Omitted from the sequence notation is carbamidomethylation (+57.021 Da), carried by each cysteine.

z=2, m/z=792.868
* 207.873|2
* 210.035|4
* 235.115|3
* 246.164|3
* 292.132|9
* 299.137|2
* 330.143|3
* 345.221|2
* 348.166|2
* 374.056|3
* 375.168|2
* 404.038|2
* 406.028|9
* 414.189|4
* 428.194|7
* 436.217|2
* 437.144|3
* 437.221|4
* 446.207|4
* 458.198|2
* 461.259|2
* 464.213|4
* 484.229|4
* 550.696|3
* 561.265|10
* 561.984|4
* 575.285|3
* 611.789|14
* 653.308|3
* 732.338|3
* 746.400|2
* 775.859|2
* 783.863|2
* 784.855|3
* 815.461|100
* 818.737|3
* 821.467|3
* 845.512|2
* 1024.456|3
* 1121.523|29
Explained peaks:
345.221: y_3 +VAR
1024.456: y_9
1121.523: y_10 +P
611.789: y_11++ +T
292.132: b_3 +SFG
464.213: b_5 +AT
561.265: b_6 +P
446.207: b_5-H2O
436.217: a_5
783.863: prec-H2O++
Leading candidate: SFGATPYESNADVAR
Assignment confidence: 90%
Mods: none
Theoretical neutral mass: 1583.7216 Da
Explained intensity: 30%
Cleavages seen: 5 of 14
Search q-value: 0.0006
Protein match: Pyrroline-5-carboxylate reductase (CHLRE_03g154550v5, A8J7M2)
Residues: 126-140
Protein's organism: Chlamydomonas reinhardtii
Neutral mass: 1583.721 Da

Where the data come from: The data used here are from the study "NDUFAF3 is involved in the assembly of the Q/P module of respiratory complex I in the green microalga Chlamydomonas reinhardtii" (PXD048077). The sample was obtained from Chlamydomonas reinhardtii. Conditions of this sample: material: purified mitochondria; extract: immunoprecipitation eluate. Peptides were produced with trypsin as the protease. Measured on Q Exactive.